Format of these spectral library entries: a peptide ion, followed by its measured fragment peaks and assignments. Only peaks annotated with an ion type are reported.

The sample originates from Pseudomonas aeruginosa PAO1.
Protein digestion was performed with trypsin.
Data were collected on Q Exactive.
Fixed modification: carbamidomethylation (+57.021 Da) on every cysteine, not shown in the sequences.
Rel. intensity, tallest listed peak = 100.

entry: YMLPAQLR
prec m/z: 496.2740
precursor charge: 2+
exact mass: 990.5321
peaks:
moz:70.066 i:6 ann:P immonium
moz:86.097 i:21 ann:L/I immonium
moz:104.053 i:2 ann:M immonium
moz:136.076 i:26 ann:Y immonium
moz:169.097 i:2 ann:int. PA
moz:175.119 i:7 ann:y1
moz:267.116 i:79 ann:a2
moz:288.203 i:2 ann:y2
moz:292.679 i:31 ann:y5++
moz:295.111 i:52 ann:b2
moz:297.156 i:5 ann:int. PAQ
moz:349.221 i:6 ann:y6++
moz:408.197 i:1 ann:b3
moz:410.239 i:3 ann:int. LPAQ
moz:416.261 i:3 ann:y3
moz:487.298 i:8 ann:y4
moz:567.328 i:4 ann:y5-NH3
moz:584.352 i:100 ann:y5
moz:680.408 i:2 ann:y6-NH3
moz:697.435 i:34 ann:y6
moz:828.475 i:6 ann:y7
Match probability: 0.99

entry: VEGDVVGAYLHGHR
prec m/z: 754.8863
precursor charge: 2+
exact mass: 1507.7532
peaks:
moz:110.071 i:27 ann:H immonium
moz:136.076 i:37 ann:Y immonium
moz:175.119 i:28 ann:y1
moz:201.123 i:11 ann:a2
moz:229.118 i:13 ann:b2
moz:302.096 i:11 ann:int. EGD
moz:369.199 i:25 ann:y3
moz:383.157 i:8 ann:b4-H2O
moz:401.164 i:30 ann:b4
moz:472.240 i:12 ann:a5
moz:500.234 i:20 ann:b5
moz:506.258 i:22 ann:y4
moz:619.340 i:8 ann:y5
moz:745.876 i:7 ann:prec-H2O++
moz:746.372 i:12 ann:prec-NH3++
moz:782.405 i:20 ann:y6
moz:910.460 i:100 ann:y8
moz:1009.533 i:62 ann:y9
moz:1108.594 i:8 ann:y10
moz:1280.644 i:21 ann:y12
Match probability: 0.99